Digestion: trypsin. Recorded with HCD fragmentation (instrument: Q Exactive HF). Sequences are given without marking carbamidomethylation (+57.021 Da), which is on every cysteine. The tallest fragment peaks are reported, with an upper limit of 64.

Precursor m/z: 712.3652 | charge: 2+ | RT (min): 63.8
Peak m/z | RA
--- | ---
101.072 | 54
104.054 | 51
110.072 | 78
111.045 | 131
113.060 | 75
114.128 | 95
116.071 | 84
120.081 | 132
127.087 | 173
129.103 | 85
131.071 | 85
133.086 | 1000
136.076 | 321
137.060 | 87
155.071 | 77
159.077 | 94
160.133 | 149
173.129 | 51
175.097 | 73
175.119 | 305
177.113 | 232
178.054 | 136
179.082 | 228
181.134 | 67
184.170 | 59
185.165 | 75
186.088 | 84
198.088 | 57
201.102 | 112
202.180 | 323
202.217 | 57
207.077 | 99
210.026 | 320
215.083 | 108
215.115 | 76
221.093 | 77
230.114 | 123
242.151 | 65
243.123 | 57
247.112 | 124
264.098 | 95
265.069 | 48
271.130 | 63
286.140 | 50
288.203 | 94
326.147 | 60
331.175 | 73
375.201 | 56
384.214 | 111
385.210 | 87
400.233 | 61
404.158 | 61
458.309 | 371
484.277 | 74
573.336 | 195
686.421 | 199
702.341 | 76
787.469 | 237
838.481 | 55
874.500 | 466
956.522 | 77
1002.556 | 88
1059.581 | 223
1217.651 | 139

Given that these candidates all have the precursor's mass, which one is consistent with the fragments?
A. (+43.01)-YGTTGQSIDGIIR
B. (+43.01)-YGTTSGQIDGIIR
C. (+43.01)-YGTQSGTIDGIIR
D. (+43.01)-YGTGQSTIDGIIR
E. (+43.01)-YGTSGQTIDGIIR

Answer: D
Matched b and y ion counts: 9 for A, 9 for B, 10 for C, 12 for D and 10 for E.

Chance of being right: 90%
Explained peaks:
874.500 y8
458.309 y4
136.076 immonium Y
175.119 y1
787.469 y7
179.082 a1
1059.581 y10
686.421 y6
573.336 y5
1217.651 y12
207.077 b1
264.098 b2
288.203 y2
1002.556 y9
404.158 b4-18
101.072 immonium Q
286.140 IDG internal